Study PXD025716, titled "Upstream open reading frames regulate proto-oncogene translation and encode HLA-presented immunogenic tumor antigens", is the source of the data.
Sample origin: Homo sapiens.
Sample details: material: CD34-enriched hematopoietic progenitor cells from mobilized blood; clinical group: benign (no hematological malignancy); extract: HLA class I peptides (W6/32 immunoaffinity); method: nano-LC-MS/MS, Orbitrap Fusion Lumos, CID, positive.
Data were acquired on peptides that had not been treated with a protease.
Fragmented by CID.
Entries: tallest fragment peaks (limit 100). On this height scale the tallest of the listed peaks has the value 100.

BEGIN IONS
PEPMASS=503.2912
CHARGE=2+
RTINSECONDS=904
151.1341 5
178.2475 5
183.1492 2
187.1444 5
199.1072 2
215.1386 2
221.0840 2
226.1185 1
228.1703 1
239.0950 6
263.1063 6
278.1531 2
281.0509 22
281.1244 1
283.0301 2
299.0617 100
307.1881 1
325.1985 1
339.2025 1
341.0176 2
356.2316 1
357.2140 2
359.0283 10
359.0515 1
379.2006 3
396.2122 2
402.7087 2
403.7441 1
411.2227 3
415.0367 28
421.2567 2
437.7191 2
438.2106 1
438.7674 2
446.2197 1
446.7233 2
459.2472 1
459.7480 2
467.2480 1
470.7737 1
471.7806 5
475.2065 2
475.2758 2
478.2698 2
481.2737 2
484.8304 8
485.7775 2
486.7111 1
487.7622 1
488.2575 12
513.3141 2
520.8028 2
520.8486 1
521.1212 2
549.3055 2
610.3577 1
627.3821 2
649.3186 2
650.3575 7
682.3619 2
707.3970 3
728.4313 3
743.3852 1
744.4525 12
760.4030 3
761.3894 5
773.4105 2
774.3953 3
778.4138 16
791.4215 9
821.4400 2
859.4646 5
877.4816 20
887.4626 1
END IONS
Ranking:
  KVQTAVTMK (0.99)
Formula: C43H80N12O13S; Monoisotopic mass: 1004.5689 Da; Organism: Homo sapiens; Neutral mass: 1004.568 Da; Residues the ladder does not order: none
Fragment annotation: 278.15 y2, 379.20 y3, 478.27 y4, 549.31 y5, 650.36 y6, 778.41 y7, 877.48 y8, 228.17 b2, 356.23 b3, 627.38 b6, 728.43 b7, 859.46 b8, 760.40 y7-H2O, 761.39 y7-NH3, 339.20 b3-NH3, 610.36 b6-NH3
Probably co-isolated: SPNGHRPQL (2+), giving 357.21 y3, 513.31 y4, 649.32 b6, 707.40 y6, 821.44 y7